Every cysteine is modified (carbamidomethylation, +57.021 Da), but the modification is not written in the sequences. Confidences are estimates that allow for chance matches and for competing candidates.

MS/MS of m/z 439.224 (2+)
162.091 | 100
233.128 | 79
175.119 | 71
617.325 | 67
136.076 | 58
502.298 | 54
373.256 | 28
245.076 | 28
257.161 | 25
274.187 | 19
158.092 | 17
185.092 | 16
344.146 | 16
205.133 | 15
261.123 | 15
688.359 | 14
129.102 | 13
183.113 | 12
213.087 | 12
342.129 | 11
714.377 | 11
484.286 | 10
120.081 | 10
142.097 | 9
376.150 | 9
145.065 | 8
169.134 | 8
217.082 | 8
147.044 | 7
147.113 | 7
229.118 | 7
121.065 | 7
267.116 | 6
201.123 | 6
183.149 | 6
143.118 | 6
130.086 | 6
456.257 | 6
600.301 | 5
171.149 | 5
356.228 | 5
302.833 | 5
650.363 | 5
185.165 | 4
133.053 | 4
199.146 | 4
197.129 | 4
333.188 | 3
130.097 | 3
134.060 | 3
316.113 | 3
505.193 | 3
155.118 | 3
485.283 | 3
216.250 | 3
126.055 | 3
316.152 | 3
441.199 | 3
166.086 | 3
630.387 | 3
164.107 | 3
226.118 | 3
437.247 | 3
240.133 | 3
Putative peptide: [Delta:H(2)C(2)]-YADEVVR
Confidence: probable, 85%
Close rivals: something unlisted (outside chance, 15%)
Calculated monoisotopic mass: 876.4341 Da; Cleavages seen: 6 of 6; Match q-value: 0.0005; Source protein: Large ribosomal subunit protein uL6 (rplF, B4F1J9); Observed mass: 876.433 Da; Stretches of unproven order: none
Fragment annotation:
a(1)+: 162.091
a(2)+: 233.128
y(1)+: 175.119
y(5)+: 617.325
immonium Y: 136.076
y(4)+: 502.298
y(3)+: 373.256
internal-DE: 245.076
y(2)-NH3+: 257.161
y(2)+: 274.187
y(1)-NH3+: 158.092
internal-DEV: 344.146
b(2)+: 261.123
y(6)+: 688.359
y(4)-H2O+: 484.286
b(3)+: 376.150
internal-DE-CO: 217.082
internal-EV: 229.118
internal-EV-CO: 201.123
y(5)-NH3+: 600.301
internal-VV-CO: 171.149
y(3)-NH3+: 356.228
internal-VV: 199.146
internal-ADE: 316.113
b(4)+: 505.193

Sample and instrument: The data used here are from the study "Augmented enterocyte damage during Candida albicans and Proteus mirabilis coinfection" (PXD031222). The study covers Candida albicans and Proteus mirabilis HI4320. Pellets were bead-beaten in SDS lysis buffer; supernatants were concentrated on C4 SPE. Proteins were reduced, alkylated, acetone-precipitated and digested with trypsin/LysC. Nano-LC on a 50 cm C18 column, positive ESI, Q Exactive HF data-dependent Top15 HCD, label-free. Conditions of this sample: strain: HI4320; medium: KBM cell culture medium; treatment: none (unconditioned medium); time: 5 h. The digesting enzyme was trypsin. The measurements were made on Q Exactive HF.